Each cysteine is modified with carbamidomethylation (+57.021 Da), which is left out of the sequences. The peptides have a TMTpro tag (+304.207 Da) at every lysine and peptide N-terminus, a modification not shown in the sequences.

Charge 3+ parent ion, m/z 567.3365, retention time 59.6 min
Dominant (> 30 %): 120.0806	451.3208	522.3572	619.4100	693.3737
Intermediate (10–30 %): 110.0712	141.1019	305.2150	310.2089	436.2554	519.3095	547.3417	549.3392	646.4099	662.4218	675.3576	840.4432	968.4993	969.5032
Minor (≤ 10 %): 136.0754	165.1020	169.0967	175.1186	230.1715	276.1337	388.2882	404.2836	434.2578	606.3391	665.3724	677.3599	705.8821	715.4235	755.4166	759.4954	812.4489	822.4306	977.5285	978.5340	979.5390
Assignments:
120.08: imm F
619.41: y3
451.32: y1
693.37: b4
522.36: y2
675.36: b4-18
310.21: y3^2
840.44: b5
968.50: b6
305.22: cleaved tag
519.31: b2
141.10: int PA-28
404.28: b1
606.34: b3
812.45: a5
276.13: int FQ
169.10: int PA
822.43: b5-18
Proposed sequence: VDSSFQLPAK
Confidence: almost certain
Runners-up: n/a
Share of listed intensity explained: 66%
Backbone bonds with an ion: 9 of 9
Source protein: Phosphatidylinositol 4,5-bisphosphate 5-phosphatase A (INPP5J, Q15735)
Protein positions: 36-45
Organism: Homo sapiens
Residues the ladder does not order: none

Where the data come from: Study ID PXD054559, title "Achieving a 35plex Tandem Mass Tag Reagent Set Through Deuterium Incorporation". The sample was sourced from Homo sapiens. Experimental condition: material: cells. Protease: trypsin. Spectra were acquired by HCD fragmentation.